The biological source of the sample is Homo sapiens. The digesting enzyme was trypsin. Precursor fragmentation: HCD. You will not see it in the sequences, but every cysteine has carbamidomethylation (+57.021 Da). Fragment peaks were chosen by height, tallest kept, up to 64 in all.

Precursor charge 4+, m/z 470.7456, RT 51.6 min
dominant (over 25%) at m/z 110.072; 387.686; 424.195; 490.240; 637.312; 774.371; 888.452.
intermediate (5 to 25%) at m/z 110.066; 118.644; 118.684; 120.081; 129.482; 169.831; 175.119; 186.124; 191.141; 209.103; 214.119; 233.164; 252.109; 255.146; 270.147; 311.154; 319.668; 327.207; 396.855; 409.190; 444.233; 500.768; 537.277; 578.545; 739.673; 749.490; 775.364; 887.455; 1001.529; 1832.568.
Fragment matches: imm. H (110.07); imm. F (120.08); y1 (175.12); internal NV-CO (186.12); internal AH (209.10); internal NV (214.12); internal HN (252.11); y5^2 (387.69); b4 (424.20); y6^2 (444.23); y3 (490.24); y7^2 (500.77); b5 (537.28); y4 (637.31); y5 (774.37); y6 (887.46); y6 isotope (888.45)
Interpretation: TAHNLENVLIHFWER isolated at M+1 - very likely
Cleavages seen: 8 of 14
Taxon: Homo sapiens
Order not fixed by the main ion series: T1-N4, E6-V8, W13-E14